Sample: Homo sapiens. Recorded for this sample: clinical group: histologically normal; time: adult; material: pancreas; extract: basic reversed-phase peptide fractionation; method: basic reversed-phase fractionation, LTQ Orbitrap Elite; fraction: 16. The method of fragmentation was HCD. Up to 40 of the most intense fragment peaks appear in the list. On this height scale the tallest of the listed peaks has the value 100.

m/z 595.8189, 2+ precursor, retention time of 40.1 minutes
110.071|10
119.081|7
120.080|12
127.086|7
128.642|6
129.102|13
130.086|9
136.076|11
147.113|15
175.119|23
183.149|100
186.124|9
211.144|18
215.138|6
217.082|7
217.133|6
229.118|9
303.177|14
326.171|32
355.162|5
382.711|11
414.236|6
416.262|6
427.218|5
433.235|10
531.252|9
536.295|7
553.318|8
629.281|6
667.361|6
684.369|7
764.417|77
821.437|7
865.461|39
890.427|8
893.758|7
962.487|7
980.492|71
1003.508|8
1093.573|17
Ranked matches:
- PIDTPNHLQR - firm, 99%
Bonds covered: 9 of 9; Protein: E3 ubiquitin-protein ligase HECTD3 (HECTD3, Q5T447); Protein positions: 154-163; Observed mass: 1189.623 Da; Residues the ladder does not order: none
Peak annotations: 183.149 = a(2), 764.417 = y(6), 980.492 = y(8), 865.461 = y(7), 326.171 = b(3), 175.119 = y(1), 211.144 = b(2), 1093.573 = y(9), 303.177 = y(2), 382.711 = y(6)^2, 110.071 = imm(H), 433.235 = y(7)^2, 229.118 = int(ID), 553.318 = y(4), 217.082 = int(DT), 536.295 = y(4)-NH3, 962.487 = y(8)-H2O, 667.361 = y(5), 416.262 = y(3), 427.218 = b(4)